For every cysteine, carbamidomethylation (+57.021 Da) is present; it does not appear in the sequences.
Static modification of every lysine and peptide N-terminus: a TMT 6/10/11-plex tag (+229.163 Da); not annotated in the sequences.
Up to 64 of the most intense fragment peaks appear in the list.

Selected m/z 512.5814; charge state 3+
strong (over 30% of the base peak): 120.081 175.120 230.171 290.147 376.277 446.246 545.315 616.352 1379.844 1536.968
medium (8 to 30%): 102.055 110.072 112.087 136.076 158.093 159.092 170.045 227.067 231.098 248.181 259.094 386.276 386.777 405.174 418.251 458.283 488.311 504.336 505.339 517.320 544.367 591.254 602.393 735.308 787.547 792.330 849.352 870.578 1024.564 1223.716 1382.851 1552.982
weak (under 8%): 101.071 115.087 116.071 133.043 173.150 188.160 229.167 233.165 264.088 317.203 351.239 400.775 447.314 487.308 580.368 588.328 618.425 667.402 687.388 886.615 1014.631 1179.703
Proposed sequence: SEVAAGGGSWDDR
Confidence: 99%
Could also be: n/a
PTMs: only the fixed ones
Elemental formula: C61[13C]4H99N18[15N]O24
Calculated monoisotopic mass: 1534.7215 Da
Matched intensity: 45%
Cleavages seen: 11 of 12
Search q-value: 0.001
From protein: Microtubule-associated protein 1S (MAP1S, Q66K74)
Residues: 313-325
Neutral mass: 1534.722 Da
Stretches of unproven order: G8-S9
Assigned peaks:
102.055: Imm-E
112.087: Imm-R-NH3
158.093: y1-NH3
159.092: Imm-W
175.120: y1
230.171: intact tag
290.147: y2
317.203: b1
405.174: y3
418.251: a2
446.246: b2
517.320: a3
545.315: b3
591.254: y4
616.352: b4
687.388: b5
735.308: y6
792.330: y7
849.352: y8

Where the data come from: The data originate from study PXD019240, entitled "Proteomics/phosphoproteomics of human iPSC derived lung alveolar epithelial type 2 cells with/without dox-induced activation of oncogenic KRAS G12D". In terms of species, the sample is from Homo sapiens. Conditions of this sample: strain: iPSC line with NKX2-1 GFP and SFTPC tdTomato reporters; material: iPSC-derived alveolar epithelial type 2 cells; genotype: doxycycline-inducible KRAS G12D in AAVS1; extract: whole proteome; tmt mix: doxycycline vs vehicle. The protease used was trypsin. The instrument used was Q Exactive HF-X. Fragment m/z values are singly charged equivalents where a charge could be assigned, and as recorded otherwise.